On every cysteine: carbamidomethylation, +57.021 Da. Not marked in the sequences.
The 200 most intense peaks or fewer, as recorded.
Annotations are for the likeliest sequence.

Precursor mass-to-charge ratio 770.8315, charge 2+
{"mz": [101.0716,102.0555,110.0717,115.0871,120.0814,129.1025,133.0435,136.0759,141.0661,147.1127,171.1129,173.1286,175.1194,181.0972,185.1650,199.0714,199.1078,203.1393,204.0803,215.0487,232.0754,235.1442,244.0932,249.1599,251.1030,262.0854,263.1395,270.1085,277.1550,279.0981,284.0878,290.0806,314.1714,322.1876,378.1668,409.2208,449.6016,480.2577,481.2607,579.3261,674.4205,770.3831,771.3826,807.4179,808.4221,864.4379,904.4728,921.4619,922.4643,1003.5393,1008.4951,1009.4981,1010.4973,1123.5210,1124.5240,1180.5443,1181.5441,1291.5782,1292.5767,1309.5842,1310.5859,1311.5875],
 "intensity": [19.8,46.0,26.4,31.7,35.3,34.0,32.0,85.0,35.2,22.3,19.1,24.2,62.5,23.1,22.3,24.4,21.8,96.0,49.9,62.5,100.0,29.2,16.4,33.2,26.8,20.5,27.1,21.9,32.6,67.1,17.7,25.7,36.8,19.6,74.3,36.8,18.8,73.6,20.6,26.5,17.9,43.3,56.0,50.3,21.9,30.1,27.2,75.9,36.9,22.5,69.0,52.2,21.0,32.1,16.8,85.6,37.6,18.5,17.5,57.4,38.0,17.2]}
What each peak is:
175.1194	y1+
322.1876	y2+
409.2208	y3+
480.2577	y4+
579.3261	y5+
807.4179	y7+
864.4379	y8+
921.4619	y9+
1008.4951	y10+
1123.5210	y11+
1180.5443	y12+
1309.5842	y13+
232.0754	b2+
1291.5782	y13-H2O+
204.0803	a2+
171.1129	int. VA
262.0854	int. CE-CO
290.0806	int. CE
102.0555	immonium E
120.0814	immonium F
133.0435	immonium C(cam)
481.2607	y4+ 13C
808.4221	y7+ 13C
922.4643	y9+ 13C
1009.4981	y10+ 13C
1010.4973	y10+ 13C2
1124.5240	y11+ 13C
1181.5441	y12+ 13C
1292.5767	y13-H2O+ 13C
1310.5859	y13+ 13C
1311.5875	y13+ 13C2
Top candidate: ACEGDSGGPMVASFR
Match confidence: confident
Next best: nothing close
PTMs: only the fixed ones; Chemical formula: C62H97N19O23S2; Theoretical neutral mass: 1539.6446 Da; Precursor mass error: +2.5 ppm; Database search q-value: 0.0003; Species: Equus caballus; Neutral mass: 1539.648 Da; Stretches of unproven order: A1-C2, P9-M10

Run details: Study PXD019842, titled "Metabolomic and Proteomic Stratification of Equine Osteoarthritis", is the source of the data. Sampled organism(s): Equus caballus. Experimental condition: material: synovial fluid; extract: ProteoMiner depleted. Digestion: trypsin. Acquisition was done on Q Exactive.